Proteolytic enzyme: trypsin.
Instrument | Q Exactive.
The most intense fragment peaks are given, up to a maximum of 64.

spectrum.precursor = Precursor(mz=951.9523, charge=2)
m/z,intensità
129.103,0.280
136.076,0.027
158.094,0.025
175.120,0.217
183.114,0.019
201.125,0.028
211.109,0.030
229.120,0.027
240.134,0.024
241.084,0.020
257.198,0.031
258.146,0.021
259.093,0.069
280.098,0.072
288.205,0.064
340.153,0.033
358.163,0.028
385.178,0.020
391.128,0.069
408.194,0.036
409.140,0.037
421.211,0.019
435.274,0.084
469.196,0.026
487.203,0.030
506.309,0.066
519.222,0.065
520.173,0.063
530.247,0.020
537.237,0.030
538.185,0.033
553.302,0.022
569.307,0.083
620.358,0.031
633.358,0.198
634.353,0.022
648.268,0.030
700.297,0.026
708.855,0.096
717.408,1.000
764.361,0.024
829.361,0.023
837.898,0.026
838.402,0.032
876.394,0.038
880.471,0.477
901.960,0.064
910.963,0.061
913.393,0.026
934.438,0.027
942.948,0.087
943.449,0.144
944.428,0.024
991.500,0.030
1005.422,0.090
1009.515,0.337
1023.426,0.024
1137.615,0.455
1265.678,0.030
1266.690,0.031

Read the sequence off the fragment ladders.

The precursor at m/z 951.9523 with charge 2+ has a neutral mass of 1901.890 Da.

y series, C-terminal end first, starting from the mass of water plus a proton (19.018):
y1 175.120: +156.102 = R
y2 288.205: +113.085 = L/I
y3 435.274: +147.069 = F
y4 506.309: +71.035 = A
y5 620.358: +114.049 = N
y6 717.408: +97.050 = P
y7 880.471: +163.063 = Y
y8 1009.515: +129.044 = E
y9 1137.615: +128.100 = K
Final y -> MH+: 765.28 = a gap of unknown composition

b ions: N-terminus first, starting mass one proton (1.007):
b2 229.120: +228.113 = a gap that may be D + L/I, or E + V, or M + P (this step gives no order)
b3 358.163: +129.043 = E
b4 487.203: +129.040 = E
b ion 1023.426: +536.223 = a gap of unknown composition

From b 487.203, y 1137.615 and the neutral mass: 279.09 = a gap of unknown composition

Combined: {228.113}EE{279.09}KEYPNAFLR. These steps give only the mass of each gap. Read L as L or I.

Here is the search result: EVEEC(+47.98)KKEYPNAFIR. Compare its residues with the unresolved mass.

Gap 228.113 -> EV (228.111)
Gap 279.09 -> C(+47.98)K (279.089)
The whole peptide comes to 1901.883 Da, against 1901.890 measured.

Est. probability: 0.90
Ions assigned:
| m/z | ion |
|---|---|
| 175.120 | y_1 |
| 288.205 | y_2 |
| 435.274 | y_3 |
| 506.309 | y_4 |
| 620.358 | y_5 |
| 717.408 | y_6 |
| 880.471 | y_7 |
| 1009.515 | y_8 |
| 1137.615 | y_9 |
| 569.307 | y_9++ |
| 633.358 | y_10++ |
| 708.855 | y_11++ |
| 837.898 | y_13++ |
| 229.120 | b_2 |
| 358.163 | b_3 |
| 487.203 | b_4 |
| 1023.426 | b_8 |
| 158.094 | y_1-NH3 |
| 991.500 | y_8-H2O |
| 211.109 | b_2-H2O |
| 340.153 | b_3-H2O |
| 469.196 | b_4-H2O |
| 1005.422 | b_8-H2O |
| 201.125 | a_2 |
| 942.948 | precursor-H2O++ |
| 943.449 | precursor-NH3++ |
| 240.134 | KE-H2O internal |
| 241.084 | EE-H2O internal |
| 257.198 | KK internal |
| 258.146 | KE internal |
| 259.093 | EE internal |
| 280.098 | C(+47.98)K internal |
| 391.128 | EC(+47.98)K-H2O internal |
| 408.194 | C(+47.98)KK internal |
| 409.140 | EC(+47.98)K internal |
| 421.211 | KEY internal |
| 537.237 | EC(+47.98)KK internal |
| 538.185 | EEC(+47.98)K internal |
| 136.076 | Y immonium |
| 838.402 | y_13++ isotope |